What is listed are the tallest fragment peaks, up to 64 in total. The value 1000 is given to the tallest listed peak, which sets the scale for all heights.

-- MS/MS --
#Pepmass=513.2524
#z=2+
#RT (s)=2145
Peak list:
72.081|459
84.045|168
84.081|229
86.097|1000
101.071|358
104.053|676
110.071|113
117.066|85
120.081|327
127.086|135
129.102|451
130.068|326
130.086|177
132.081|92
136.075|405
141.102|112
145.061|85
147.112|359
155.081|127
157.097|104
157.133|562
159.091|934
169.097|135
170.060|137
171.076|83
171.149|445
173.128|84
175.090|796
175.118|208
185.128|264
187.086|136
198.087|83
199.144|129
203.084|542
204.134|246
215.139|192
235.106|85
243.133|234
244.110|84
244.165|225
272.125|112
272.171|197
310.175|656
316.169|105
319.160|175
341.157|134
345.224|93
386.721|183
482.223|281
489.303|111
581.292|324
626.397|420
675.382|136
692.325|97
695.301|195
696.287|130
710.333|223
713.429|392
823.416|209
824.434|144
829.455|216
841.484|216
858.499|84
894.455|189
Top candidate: MALEVGDYK [almost certain, 99%]
Modified residues: none | Molecular formula: C45H72N10O15S | Calculated mass: 1024.4899 Da | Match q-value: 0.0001 | Protein's organism: Homo sapiens | Observed mass: 1024.490 Da | Stretches of unproven order: G6-D7
Annotated peaks: 72.081 (immonium V); 84.045 (immonium E-H2O); 84.081 (immonium K-NH3); 86.097 (immonium L/I); 104.053 (immonium M); 129.102 (y1-H2O); 130.086 (y1-NH3); 136.075 (immonium Y); 147.112 (y1); 175.090 (a2); 203.084 (b2); 272.125 (int(VGD)); 310.175 (y2); 316.169 (b3); 482.223 (y4); 581.292 (y5); 692.325 (y6-H2O); 710.333 (y6); 823.416 (y7); 894.455 (y8)
Probably co-isolated: ALQSPALGLR/2 at m/z 513.31, with 175.118 (y1); 185.128 (b2); 345.224 (y3); 626.397 (y6); 713.429 (y7); 841.484 (y8)

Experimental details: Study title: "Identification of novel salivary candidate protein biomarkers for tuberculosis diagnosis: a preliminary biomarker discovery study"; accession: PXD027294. The sample analysed here came from Homo sapiens. The sample: material: saliva. Protein cleavage by trypsin. The spectra come from Q Exactive, and fragmentation was by HCD.